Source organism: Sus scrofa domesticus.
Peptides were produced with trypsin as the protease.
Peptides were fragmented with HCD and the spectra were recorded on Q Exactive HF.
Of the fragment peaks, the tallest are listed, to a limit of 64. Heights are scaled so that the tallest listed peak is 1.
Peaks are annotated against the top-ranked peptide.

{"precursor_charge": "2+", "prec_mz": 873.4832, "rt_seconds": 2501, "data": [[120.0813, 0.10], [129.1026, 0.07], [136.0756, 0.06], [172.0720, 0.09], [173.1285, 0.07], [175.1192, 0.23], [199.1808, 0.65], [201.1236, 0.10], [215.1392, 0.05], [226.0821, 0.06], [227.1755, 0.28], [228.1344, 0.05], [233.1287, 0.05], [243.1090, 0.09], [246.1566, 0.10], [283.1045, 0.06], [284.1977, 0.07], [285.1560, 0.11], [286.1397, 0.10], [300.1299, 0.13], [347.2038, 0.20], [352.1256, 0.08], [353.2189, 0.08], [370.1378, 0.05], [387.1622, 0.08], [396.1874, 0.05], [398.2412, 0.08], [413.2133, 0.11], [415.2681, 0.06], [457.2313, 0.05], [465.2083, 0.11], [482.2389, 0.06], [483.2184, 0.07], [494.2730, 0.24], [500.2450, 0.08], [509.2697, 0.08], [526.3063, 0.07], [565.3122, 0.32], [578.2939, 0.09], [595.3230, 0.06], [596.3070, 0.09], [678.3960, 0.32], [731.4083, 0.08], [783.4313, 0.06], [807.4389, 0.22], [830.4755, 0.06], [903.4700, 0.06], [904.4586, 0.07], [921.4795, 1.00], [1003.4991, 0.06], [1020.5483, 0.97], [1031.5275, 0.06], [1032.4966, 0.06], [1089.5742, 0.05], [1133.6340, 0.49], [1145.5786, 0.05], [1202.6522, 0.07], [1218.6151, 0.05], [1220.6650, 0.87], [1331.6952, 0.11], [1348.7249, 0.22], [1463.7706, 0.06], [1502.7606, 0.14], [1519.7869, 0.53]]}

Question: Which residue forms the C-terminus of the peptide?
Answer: R (arginine).

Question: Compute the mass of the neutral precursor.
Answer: Computed: 1744.952 Da. Method: (m/z − 1.00728) × 2.

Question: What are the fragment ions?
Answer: 175.1192 (y1 +R), 246.1566 (y2 +A), 347.2038 (y3 +T), 494.2730 (y4 +F), 565.3122 (y5 +A), 678.3960 (y6 +L), 807.4389 (y7 +E), 921.4795 (y8 +N), 1020.5483 (y9 +V), 1133.6340 (y10 +L), 1220.6650 (y11 +S), 1348.7249 (y12 +Q), 1519.7869 (y14 +GN), 227.1755 (b2 +II), 284.1977 (b3 +G), 398.2412 (b4 +N), 903.4700 (y8-H2O), 904.4586 (y8-NH3), 1202.6522 (y11-H2O), 1331.6952 (y12-NH3), 1502.7606 (y14-NH3), 509.2697 (b5-NH3), 595.3230 (b6-H2O), 596.3070 (b6-NH3), 199.1808 (a2), 172.0720 (int GN), 243.1090 (int NQ), 285.1560 (int IGN), 300.1299 (int GNQ), 387.1622 (int GNQS), 413.2133 (int IGNQ), 120.0813 (imm F)

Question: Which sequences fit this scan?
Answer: IIGNQSLVNELAFTAR
Confidence: very high, 99%
Apparently also in the isolation window: TVTDLEC[Carbamidomethyl]VVTGLQQGK/2 at m/z 874.45, with 201.1236 (b2), 731.4083 (y7), 830.4755 (y8), 1089.5742 (y10), 1218.6151 (y11)